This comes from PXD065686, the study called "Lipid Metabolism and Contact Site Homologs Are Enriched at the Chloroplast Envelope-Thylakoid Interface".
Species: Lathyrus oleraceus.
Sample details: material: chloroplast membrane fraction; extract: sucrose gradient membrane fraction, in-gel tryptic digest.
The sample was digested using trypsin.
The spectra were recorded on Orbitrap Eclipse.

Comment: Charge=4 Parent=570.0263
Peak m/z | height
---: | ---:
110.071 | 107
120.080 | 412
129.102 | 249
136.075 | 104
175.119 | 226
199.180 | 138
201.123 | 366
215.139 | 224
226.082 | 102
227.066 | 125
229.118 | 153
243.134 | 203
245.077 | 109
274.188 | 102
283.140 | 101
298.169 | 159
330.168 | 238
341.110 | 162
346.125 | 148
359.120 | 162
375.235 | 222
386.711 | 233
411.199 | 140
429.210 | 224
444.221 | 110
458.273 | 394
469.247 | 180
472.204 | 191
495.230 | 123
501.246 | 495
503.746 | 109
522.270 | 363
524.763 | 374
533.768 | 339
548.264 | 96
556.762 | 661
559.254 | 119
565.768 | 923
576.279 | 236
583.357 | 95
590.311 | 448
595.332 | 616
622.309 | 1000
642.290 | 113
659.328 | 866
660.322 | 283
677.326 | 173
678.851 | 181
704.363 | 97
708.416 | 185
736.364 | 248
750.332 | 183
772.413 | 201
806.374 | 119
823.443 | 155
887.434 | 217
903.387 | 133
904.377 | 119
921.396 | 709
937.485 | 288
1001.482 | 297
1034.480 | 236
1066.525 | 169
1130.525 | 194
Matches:
1. GNKEFTEDLLENDIHM(ox)TVR [99%]
Modifications: oxidation on M16
Calculated monoisotopic mass: 2276.0743 Da
Precursor error: +0.8 ppm
Matched intensity: 88%
Protein match: Chalcone isomerase domain-containing protein (KIW84_032202, A0A9D4XV48)
Protein's organism: Pisum sativum
Measured neutral mass: 2276.076 Da
Order taken from the database: G1-E4
Annotation:
110.07 → H immonium
120.08 → F immonium
175.12 → y1
201.12 → int(TV)
215.14 → int(LE-CO)
227.07 → int(ED-H2O)
229.12 → int(DL)
243.13 → int(LE)
245.08 → int(ED)
274.19 → y2
283.14 → b3-NH3
298.17 → y5-CH4SO 2+
330.17 → y5 2+
341.11 → int(END-H2O)
346.13 → int(TED)
359.12 → int(END)
375.24 → y3
386.71 → y6 2+
411.20 → b4-H2O
429.21 → b4
444.22 → y7 2+
458.27 → y4-CH4SO
469.25 → y8-CH4SO 2+
472.20 → int(LEND)
501.25 → y8 2+
522.27 → y4
533.77 → y9-CH4SO 2+
556.76 → y9-H2O 2+
559.25 → b5-NH3
565.77 → y9 2+
576.28 → b5
590.31 → y10-CH4SO 2+
595.33 → y5-CH4SO
622.31 → y10 2+
659.33 → y5
677.33 → b6
678.85 → y11 2+
704.36 → y12-CH4SO 2+
708.42 → y6-CH4SO
736.36 → y12 2+
772.41 → y6
806.37 → b7
823.44 → y7-CH4SO
887.43 → y7
903.39 → b8-H2O
904.38 → b8-NH3
921.40 → b8
937.49 → y8-CH4SO
1001.48 → y8
1034.48 → b9
1066.53 → y9-CH4SO
1130.53 → y9